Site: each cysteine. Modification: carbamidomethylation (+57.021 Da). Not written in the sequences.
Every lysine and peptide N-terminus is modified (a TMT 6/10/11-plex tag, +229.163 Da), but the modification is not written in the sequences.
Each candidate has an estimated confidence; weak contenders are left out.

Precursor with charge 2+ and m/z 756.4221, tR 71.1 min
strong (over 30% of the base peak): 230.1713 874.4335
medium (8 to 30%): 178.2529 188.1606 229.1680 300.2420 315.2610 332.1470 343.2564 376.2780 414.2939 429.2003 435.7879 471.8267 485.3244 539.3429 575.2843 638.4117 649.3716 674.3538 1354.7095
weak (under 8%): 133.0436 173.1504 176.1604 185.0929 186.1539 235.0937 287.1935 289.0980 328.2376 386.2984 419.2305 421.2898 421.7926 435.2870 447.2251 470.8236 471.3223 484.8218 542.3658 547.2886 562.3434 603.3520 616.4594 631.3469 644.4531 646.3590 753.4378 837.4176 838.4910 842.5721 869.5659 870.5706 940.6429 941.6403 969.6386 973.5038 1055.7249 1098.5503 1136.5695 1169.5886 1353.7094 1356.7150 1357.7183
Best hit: GCQVYIGEK - 0.90
Modifications: only the fixed ones | Elemental formula: C61[13C]8H112N14[15N]2O19S | Precursor mass error: +5.1 ppm | Backbone bonds with an ion: 7 of 8 | Organism: Desulfitobacterium hafniense | Precursor neutral mass: 1510.830 Da | Order taken from the database: G7-E8
Annotated peaks: 230.1713 is tag ion; 376.2780 is y1; 575.2843 is b3; 674.3538 is b4; 562.3434 is y3; 547.2886 is a3; 646.3590 is a4; 837.4176 is b5; 838.4910 is y5; 419.2305 is a2; 133.0436 is C(cam) immonium; 287.1935 is b1; 447.2251 is b2; 1136.5695 is b8

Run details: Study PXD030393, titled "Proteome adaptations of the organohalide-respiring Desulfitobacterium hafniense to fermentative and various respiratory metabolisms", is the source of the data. Biological source: Desulfitobacterium hafniense DCB-2. Sample details: strain: DCB-2; material: cells; extract: OFF-Gel peptide fraction; fraction: 07. Digest: trypsin. Acquisition: HCD on Orbitrap Fusion Lumos.